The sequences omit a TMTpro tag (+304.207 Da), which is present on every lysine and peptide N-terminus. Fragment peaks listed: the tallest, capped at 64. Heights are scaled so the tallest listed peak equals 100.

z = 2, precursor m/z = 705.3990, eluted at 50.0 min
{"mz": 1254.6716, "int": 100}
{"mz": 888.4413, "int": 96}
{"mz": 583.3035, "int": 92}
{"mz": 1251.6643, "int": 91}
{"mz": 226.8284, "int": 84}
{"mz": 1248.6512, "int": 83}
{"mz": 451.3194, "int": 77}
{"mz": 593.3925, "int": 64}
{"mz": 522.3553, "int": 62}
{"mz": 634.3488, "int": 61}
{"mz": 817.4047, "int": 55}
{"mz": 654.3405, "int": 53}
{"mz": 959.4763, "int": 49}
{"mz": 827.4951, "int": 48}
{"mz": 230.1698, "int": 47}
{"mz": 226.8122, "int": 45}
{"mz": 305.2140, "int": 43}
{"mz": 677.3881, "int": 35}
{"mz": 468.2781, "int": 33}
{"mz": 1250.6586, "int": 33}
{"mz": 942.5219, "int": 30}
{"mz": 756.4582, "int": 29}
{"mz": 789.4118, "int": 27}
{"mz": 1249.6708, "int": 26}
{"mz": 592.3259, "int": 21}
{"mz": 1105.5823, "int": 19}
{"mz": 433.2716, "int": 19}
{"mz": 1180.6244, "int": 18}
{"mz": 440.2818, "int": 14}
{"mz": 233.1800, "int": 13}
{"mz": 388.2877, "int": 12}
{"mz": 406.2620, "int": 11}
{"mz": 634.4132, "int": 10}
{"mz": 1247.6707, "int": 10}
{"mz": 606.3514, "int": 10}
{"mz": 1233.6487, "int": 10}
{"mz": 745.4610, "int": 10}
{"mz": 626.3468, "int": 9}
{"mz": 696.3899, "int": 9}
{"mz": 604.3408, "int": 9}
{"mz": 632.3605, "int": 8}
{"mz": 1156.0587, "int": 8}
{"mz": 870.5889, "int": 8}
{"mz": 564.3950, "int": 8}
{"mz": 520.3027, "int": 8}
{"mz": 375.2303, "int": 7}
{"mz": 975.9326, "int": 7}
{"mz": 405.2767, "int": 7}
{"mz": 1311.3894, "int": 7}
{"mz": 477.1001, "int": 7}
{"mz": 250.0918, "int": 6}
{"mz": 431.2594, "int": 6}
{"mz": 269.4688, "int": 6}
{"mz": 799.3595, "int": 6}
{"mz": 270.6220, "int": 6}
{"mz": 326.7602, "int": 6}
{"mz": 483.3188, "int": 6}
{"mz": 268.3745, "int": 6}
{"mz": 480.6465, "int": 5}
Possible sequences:
#1 YDAYAAK: 0.99
Mods: only the fixed ones; Elemental formula: C53[13C]14H102N10[15N]4O18; Calculated monoisotopic mass: 1408.7848 Da; Share of listed intensity explained: 47%; Stretches of unproven order: none
What each peak is:
  305.2140 whole tag
  440.2818 a1
  451.3194 y1
  468.2781 b1
  522.3553 y2
  583.3035 b2
  593.3925 y3
  626.3468 a3
  654.3405 b3
  696.3899 precursor-H2O^2+
  756.4582 y4
  789.4118 a4
  817.4047 b4
  827.4951 y5
  888.4413 b5
  942.5219 y6
  959.4763 b6

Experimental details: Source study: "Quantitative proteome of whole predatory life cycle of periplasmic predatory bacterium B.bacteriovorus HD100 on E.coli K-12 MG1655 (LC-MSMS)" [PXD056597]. The sample was taken from Bdellovibrio bacteriovorus HD100. Protein digestion was performed with trypsin. MS/MS acquired on Orbitrap Fusion Lumos.